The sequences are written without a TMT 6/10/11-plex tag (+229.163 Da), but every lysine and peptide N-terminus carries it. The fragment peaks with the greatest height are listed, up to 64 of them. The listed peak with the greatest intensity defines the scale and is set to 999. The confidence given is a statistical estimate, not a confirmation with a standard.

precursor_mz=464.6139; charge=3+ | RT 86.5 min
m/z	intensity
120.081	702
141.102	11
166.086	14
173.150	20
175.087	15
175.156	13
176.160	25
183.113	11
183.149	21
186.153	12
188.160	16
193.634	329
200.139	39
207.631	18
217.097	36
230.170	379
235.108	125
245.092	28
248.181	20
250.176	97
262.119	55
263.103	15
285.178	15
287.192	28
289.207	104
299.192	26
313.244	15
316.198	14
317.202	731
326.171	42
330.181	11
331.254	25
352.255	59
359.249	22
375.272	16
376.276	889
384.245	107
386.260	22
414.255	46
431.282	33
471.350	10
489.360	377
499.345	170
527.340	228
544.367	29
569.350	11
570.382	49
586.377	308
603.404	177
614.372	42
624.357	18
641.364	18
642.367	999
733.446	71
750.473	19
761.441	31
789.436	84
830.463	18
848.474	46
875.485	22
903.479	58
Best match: SPIDFNLK
Confidence: 0.99
Other possibilities: none
Mods: only the fixed ones; Calculated mass: 1390.8226 Da; Explained intensity: 83%; Bond coverage: 7 of 7; From protein: Glycogen phosphorylase (Glyp, Q9XTL9); Precursor neutral mass: 1390.820 Da
Assigned peaks: 376.276 y1, 489.360 y2, 603.404 y3, 750.473 y4, 317.202 b1, 414.255 b2, 527.340 b3, 642.367 b4, 789.436 b5, 903.479 b6, 359.249 y1-NH3, 471.350 y2-H2O, 586.377 y3-NH3, 733.446 y4-NH3, 848.474 y5-NH3, 624.357 b4-H2O, 289.207 a1, 386.260 a2, 499.345 a3, 614.372 a4, 761.441 a5, 875.485 a6, 235.108 int DF-CO, 262.119 int FN, 263.103 int DF, 326.171 int PID, 120.081 imm F, 230.170 whole tag

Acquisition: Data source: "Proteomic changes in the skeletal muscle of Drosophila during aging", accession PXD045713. Source species: Drosophila melanogaster. Recorded for this sample: run type: fraction series; strain: w1118; material: thorax (skeletal muscle), male; mixed conditions: age 1 week and 8 weeks; fraction: 2. The proteins underwent trypsin digestion. The fragmentation method was HCD, and the measurements were made on Orbitrap Fusion.